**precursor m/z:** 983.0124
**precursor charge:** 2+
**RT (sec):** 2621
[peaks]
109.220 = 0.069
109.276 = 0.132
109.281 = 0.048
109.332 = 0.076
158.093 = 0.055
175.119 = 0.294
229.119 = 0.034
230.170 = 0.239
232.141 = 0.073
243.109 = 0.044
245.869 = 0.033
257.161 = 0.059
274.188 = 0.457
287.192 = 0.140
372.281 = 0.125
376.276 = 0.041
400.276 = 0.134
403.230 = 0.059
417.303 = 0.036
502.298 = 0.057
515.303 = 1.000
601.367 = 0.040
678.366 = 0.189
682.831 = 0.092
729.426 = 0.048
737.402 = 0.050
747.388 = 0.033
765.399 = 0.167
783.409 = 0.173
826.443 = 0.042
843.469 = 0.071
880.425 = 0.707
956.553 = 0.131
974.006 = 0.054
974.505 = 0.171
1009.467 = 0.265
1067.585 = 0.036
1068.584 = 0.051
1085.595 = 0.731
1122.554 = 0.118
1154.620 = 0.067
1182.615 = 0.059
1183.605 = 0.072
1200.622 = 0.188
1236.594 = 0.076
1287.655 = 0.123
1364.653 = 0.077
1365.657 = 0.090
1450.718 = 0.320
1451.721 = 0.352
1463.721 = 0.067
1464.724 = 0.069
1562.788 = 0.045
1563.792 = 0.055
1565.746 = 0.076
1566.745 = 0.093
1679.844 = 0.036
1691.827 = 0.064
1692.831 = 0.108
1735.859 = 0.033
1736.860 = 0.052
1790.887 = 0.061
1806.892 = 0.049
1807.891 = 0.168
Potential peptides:
1. [+229.1629]-GLDYSDEINQVVEVR (0.99)
Mods: a TMT 6/10/11-plex tag on the N-terminus; Theoretical neutral mass: 1964.0054 Da; Precursor error: +2.5 ppm; Protein: Pregnancy zone protein (Pzp, Q61838); Organism: Mus musculus; Precursor neutral mass: 1964.010 Da; Peptide ends: one end was not made by the enzyme; Order taken from the database: none
Fragment annotation:
m/z 175.119: y(1)
m/z 274.188: y(2)
m/z 403.230: y(3)
m/z 502.298: y(4)
m/z 601.367: y(5)
m/z 729.426: y(6)
m/z 843.469: y(7)
m/z 956.553: y(8)
m/z 1085.595: y(9)
m/z 1200.622: y(10)
m/z 1287.655: y(11)
m/z 1450.718: y(12)
m/z 1565.746: y(13)
m/z 287.192: b(1)
m/z 400.276: b(2)
m/z 515.303: b(3)
m/z 678.366: b(4)
m/z 765.399: b(5)
m/z 880.425: b(6)
m/z 1009.467: b(7)
m/z 1122.554: b(8)
m/z 1236.594: b(9)
m/z 1364.653: b(10)
m/z 1463.721: b(11)
m/z 1562.788: b(12)
m/z 1691.827: b(13)
m/z 1790.887: b(14)
m/z 158.093: y(1)-17
m/z 257.161: y(2)-17
m/z 826.443: y(7)-17
m/z 1067.585: y(9)-18
m/z 1182.615: y(10)-18
m/z 1183.605: y(10)-17
m/z 747.388: b(5)-18
m/z 372.281: a(2)
m/z 737.402: a(5)
m/z 974.006: precursor-18^2+
m/z 974.505: precursor-17^2+
m/z 229.119: internal LD
m/z 243.109: internal NQ
m/z 230.170: tag ion
m/z 1365.657: b(10) isotope
m/z 1451.721: y(12) isotope
m/z 1464.724: b(11) isotope
m/z 1563.792: b(12) isotope
m/z 1566.745: y(13) isotope
m/z 1692.831: b(13) isotope

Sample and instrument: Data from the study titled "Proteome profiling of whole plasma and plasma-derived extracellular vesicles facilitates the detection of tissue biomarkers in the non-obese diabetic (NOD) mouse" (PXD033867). Taxonomy: Mus musculus. Plasma from pre-diabetic NOD mice (a type 1 diabetes model) was profiled as whole depleted plasma and as plasma-derived extracellular vesicle fractions. The aim was to test whether parallel analysis increases proteome depth and helps find tissue-enriched proteins. The digestion used trypsin. Precursors were fragmented using HCD; instrument: Q Exactive HF.